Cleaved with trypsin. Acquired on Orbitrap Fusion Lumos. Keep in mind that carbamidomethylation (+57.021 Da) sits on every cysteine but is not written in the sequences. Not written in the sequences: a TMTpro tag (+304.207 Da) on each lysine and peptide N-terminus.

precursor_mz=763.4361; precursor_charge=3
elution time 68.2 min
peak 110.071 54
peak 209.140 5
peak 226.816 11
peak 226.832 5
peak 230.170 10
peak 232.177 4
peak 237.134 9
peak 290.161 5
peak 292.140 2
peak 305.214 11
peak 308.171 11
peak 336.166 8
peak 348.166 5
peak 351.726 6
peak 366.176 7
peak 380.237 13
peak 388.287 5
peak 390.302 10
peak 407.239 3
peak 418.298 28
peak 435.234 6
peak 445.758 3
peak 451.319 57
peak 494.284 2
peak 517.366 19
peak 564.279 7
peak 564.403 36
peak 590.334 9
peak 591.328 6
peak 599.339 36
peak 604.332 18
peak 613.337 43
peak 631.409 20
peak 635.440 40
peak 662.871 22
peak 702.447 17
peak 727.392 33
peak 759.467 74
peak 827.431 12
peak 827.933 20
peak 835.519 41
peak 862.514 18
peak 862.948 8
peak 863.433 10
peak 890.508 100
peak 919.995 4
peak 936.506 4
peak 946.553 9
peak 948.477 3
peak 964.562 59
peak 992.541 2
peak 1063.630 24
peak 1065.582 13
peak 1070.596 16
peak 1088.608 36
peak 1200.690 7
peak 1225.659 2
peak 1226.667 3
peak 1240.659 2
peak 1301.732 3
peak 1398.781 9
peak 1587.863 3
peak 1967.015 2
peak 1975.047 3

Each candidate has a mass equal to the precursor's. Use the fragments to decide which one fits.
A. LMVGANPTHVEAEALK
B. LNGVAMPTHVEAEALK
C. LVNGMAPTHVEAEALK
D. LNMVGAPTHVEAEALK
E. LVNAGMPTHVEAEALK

The answer is E.

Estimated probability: 0.99
Peak annotations: {"b6": 890.508, "b5": 759.467, "y6": 964.562, "y1": 451.319, "immonium H": 110.071, "b9 2+": 613.337, "y5": 835.519, "y3": 635.440, "y2": 564.403, "b8": 1088.608, "b11 2+": 727.392, "b1": 418.298, "y7": 1063.630, "b10 2+": 662.871, "b13 2+ isotope": 827.933, "b3": 631.409, "b2": 517.366, "a6": 862.514, "b9-H2O 2+": 604.332, "b4": 702.447, "b8-H2O": 1070.596, "b13 2+": 827.431, "cleaved tag": 305.214, "a1": 390.302, "internal HV": 237.134, "y6-H2O": 946.553, "y10": 1398.781, "internal PTH": 336.166, "b14 2+": 862.948, "internal PTHVE": 564.279, "internal HVE": 366.176, "y8": 1200.690, "internal PTHV": 435.234, "internal HV-CO": 209.140, "internal HVE-H2O": 348.166, "y9": 1301.732, "b9": 1225.659}